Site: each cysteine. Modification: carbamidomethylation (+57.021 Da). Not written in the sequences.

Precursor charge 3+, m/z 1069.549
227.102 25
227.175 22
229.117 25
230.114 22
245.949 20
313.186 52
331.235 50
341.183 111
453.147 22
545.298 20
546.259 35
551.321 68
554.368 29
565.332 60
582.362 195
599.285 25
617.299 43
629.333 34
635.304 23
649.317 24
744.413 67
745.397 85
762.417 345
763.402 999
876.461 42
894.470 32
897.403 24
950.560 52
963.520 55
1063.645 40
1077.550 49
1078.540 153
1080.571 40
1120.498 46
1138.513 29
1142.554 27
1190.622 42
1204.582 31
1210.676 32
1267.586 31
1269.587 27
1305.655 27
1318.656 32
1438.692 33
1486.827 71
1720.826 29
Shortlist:
1. KLPSGVPASLLM(ox)LYADNNDIDSIPN(deam)GYLAK (prob. 0.50)
2. KLPSGVPASLLM(ox)LYADN(deam)NDIDSIPNGYLAK (prob. 0.20)
3. KLPSGVPASLLM(ox)LYADNN(deam)DIDSIPNGYLAK (prob. 0.10)
The site of the modification is ambiguous.
Protein match: Lumican (lum, Q6IQQ7)
Observed mass: 3205.625 Da
What each peak is for the leading candidate:
227.102 25 none
227.175 22 internal LL
229.117 25 internal DI
230.114 22 none
245.949 20 none
313.186 52 none
331.235 50 y3
341.183 111 internal PSGV
453.147 22 none
545.298 20 none
546.259 35 internal PN(deam)GYL
551.321 68 y5
554.368 29 a6
565.332 60 b6-NH3
582.362 195 b6
599.285 25 none
617.299 43 none
629.333 34 internal PASLLM(ox)
635.304 23 none
649.317 24 y6-NH3
744.413 67 none
745.397 85 none
762.417 345 none
763.402 999 y7
876.461 42 none
894.470 32 none
897.403 24 none
950.560 52 b10
963.520 55 y9
1063.645 40 b11
1077.550 49 none
1078.540 153 y10
1080.571 40 none
1120.498 46 none
1138.513 29 none
1142.554 27 none
1190.622 42 none
1204.582 31 none
1210.676 32 b12
1267.586 31 none
1269.587 27 none
1305.655 27 none
1318.656 32 none
1438.692 33 b27++
1486.827 71 b14
1720.826 29 y16

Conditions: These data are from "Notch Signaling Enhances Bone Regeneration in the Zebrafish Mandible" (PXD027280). The sample originates from Danio rerio. The sample: material: regenerating mandible tissue. The protease here was trypsin. MS/MS acquired on Q Exactive HF. Where isotope peaks gave a fragment's charge, it was converted to its singly charged m/z.